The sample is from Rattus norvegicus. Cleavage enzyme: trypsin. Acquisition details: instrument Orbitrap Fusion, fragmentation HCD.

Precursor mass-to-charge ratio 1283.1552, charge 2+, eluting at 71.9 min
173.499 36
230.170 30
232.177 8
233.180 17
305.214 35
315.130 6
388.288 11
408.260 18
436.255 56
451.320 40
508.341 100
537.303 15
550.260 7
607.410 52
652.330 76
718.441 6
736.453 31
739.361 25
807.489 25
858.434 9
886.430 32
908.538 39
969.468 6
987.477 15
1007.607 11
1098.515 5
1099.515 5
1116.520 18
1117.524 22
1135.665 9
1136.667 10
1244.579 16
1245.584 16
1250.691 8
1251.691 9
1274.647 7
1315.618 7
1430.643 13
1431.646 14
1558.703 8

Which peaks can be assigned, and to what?
y2 = 508.341; b3 = 652.330; b1 = 436.255; y3 = 607.410; y1 = 451.320; y6 = 908.538; intact tag = 305.214; b5 = 886.430; y4 = 736.453; b4 = 739.361; y5 = 807.489; b7 isotope = 1117.524; a1 = 408.260; b7 = 1116.520; b8 isotope = 1245.584; b8 = 1244.579; b6 = 987.477; b2 = 537.303; b10 isotope = 1431.646; b10 = 1430.643; y7 = 1007.607; y8 isotope = 1136.667; y9 isotope = 1251.691; a5 = 858.434; y8 = 1135.665; b11 = 1558.703; y9 = 1250.691; p-NH3++ = 1274.647; b9 = 1315.618; y4-H2O = 718.441; b6-H2O = 969.468; int(QAD) = 315.130; b7-H2O isotope = 1099.515; b7-H2O = 1098.515

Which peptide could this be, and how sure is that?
{"[TMTpro]-MTDSFTEQADQVTAEVGK[TMTpro]": "99%"}

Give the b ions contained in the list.
b1, b2, b3, b4, b5, b6, b7, b8, b9, b10 and b11.